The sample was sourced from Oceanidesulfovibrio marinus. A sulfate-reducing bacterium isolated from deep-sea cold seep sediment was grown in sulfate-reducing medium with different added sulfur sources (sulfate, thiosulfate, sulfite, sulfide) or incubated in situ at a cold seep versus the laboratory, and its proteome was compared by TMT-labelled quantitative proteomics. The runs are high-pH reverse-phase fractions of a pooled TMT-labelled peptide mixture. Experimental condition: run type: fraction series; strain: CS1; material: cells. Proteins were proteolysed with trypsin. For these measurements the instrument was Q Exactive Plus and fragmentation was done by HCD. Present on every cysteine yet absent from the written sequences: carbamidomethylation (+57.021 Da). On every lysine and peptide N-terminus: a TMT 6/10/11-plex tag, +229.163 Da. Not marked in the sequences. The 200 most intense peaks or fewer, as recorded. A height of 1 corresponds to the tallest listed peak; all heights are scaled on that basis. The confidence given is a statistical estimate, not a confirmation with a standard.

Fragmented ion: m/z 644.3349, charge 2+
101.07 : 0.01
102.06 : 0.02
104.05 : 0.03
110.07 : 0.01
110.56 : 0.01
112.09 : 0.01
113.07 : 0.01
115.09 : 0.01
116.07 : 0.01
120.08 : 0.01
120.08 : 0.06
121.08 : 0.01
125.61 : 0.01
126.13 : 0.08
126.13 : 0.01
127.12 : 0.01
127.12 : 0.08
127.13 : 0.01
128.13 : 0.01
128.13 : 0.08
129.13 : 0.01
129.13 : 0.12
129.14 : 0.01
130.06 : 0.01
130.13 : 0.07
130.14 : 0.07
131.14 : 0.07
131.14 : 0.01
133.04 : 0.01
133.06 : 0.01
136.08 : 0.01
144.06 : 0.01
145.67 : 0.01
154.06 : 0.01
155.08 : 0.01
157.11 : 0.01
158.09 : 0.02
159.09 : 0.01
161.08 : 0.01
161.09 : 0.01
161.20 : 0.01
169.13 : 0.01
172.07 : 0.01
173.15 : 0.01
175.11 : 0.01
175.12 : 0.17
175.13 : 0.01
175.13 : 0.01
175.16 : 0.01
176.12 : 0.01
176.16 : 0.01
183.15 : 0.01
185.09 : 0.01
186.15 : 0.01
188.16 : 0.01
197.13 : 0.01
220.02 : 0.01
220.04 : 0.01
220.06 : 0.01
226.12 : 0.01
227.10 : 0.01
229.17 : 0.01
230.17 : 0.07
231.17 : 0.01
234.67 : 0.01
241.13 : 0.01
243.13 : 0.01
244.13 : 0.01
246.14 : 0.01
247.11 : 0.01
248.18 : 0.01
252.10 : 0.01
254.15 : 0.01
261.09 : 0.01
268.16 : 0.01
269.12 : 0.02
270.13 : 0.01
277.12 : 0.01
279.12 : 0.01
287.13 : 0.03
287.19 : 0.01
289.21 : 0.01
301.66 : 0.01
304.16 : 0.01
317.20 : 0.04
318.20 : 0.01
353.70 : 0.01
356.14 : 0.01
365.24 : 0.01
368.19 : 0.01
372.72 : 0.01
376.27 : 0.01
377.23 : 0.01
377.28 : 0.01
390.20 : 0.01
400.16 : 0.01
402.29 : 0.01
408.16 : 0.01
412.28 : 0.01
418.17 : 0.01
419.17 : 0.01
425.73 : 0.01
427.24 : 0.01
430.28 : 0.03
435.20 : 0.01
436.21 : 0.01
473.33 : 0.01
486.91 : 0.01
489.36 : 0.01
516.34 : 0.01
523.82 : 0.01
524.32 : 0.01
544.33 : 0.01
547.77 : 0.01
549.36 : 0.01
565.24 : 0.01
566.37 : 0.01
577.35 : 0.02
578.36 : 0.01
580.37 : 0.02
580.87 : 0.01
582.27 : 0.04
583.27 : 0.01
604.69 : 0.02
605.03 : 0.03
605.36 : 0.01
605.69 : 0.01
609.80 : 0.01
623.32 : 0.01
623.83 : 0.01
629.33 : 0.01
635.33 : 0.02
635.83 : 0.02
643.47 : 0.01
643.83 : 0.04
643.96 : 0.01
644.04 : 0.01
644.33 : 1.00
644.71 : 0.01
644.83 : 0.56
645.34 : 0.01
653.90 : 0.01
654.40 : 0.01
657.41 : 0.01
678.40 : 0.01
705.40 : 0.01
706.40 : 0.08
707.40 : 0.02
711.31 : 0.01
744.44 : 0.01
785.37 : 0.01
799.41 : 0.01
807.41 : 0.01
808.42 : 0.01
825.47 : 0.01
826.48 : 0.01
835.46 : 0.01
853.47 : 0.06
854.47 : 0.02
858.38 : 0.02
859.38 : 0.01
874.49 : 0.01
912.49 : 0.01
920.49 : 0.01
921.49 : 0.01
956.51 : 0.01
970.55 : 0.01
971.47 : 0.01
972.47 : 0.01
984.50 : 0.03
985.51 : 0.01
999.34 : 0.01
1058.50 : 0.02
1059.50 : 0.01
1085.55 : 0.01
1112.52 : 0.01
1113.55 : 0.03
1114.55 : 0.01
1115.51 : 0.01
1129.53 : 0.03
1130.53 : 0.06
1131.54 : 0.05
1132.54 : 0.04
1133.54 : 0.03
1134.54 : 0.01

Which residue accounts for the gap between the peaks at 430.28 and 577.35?
The residue mass of phenylalanine (F) is 147.07, which matches the gap of 147.07.

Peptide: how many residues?
8 residues in total.

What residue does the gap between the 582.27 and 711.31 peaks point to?
For a gap of 129.04, the match is glutamate (E), with residue mass 129.04.

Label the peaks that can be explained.
175.12 y1 +R; 304.16 y2 +E; 435.20 y3 +M; 582.27 y4 +F; 711.31 y5 +E; 858.38 y6 +F; 971.47 y7 +L; 317.20 b1 +S; 430.28 b2 +L; 577.35 b3 +F; 706.40 b4 +E; 853.47 b5 +F; 984.50 b6 +M; 1113.55 b7 +E; 157.11 y1-H2O; 158.09 y1-NH3; 287.13 y2-NH3; 418.17 y3-NH3; 565.24 y4-NH3; 412.28 b2-H2O; 835.46 b5-H2O; 289.21 a1; 402.29 a2; 549.36 a3; 678.40 a4; 825.47 a5; 956.51 a6; 1085.55 a7; 635.33 parent-H2O^2; 644.33 parent^2; 261.09 internal ME; 277.12 internal FE; 279.12 internal FM; 390.20 internal LFE; 408.16 internal EFM; 102.06 Imm-E; 104.05 Imm-M; 112.09 Imm-R-NH3; 120.08 Imm-F; 230.17 intact tag; 126.13 reporter; 126.13 reporter; 127.12 reporter; 127.12 reporter; 127.13 reporter; 128.13 reporter; 128.13 reporter; 129.13 reporter; 129.13 reporter; 129.14 reporter; 130.13 reporter; 130.14 reporter; 131.14 reporter; 131.14 reporter; 121.08 Imm-F 13C; 231.17 intact tag 13C; 318.20 b1 13C; 419.17 y3-NH3 13C; 578.36 b3 13C; 583.27 y4 13C; 635.83 parent-H2O^2 13C; 644.83 parent^2 13C; 645.34 parent^2 13C2; 707.40 b4 13C; 854.47 b5 13C; 859.38 y6 13C; 972.47 y7 13C; 985.51 b6 13C; 1114.55 b7 13C

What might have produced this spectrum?
SLFEFMER
Confidence: confident, 99%

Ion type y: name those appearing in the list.
y1, y2, y3, y4, y5, y6 and y7.

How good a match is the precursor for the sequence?
The mass error is +1.6 ppm, as the calculated m/z is 644.3339.

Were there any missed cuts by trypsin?
The peptide contains none.

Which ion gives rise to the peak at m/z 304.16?
m/z 304.16 = y2; the last 2 residues (ER), charge 1+.